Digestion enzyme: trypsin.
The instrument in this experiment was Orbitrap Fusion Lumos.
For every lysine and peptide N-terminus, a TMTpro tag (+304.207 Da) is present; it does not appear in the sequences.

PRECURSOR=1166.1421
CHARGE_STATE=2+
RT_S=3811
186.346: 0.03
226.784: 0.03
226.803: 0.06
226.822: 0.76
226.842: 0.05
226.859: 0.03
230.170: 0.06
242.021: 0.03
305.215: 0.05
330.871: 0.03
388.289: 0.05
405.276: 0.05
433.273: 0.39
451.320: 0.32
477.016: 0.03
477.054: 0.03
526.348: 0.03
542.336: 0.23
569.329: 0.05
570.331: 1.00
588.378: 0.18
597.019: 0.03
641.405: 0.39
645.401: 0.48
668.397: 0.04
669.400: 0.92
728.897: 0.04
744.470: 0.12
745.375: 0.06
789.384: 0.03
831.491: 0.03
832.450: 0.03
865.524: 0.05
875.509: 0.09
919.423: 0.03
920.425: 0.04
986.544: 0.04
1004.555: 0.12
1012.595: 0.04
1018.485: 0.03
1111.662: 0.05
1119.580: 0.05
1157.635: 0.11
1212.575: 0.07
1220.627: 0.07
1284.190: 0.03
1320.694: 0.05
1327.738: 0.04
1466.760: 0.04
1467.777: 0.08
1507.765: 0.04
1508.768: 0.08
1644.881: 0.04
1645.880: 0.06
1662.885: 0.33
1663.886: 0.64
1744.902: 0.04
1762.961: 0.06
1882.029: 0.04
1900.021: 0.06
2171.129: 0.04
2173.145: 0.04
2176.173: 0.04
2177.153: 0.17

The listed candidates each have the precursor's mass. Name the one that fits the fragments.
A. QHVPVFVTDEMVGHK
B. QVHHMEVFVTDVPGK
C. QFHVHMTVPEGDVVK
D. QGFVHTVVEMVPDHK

(A)
The matched b and y ions number 18 for A, 4 for B, 2 for C and 3 for D.

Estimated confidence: firm, 99%
Fragment ions:
305.215 whole tag
405.276 a1
433.273 b1
451.320 y1
542.336 a2
570.331 b2
588.378 y2
641.405 a3
645.401 y3
669.400 b3
728.897 b10^2+
744.470 y4
865.524 b5
875.509 y5
986.544 y6-H2O
1004.555 y6
1012.595 b6
1111.662 b7
1119.580 y7
1157.635 parent-NH3^2+
1220.627 y8
1327.738 b9
1466.760 y10
1644.881 y12-H2O
1645.880 y12-H2O isotope
1662.885 y12
1663.886 y12 isotope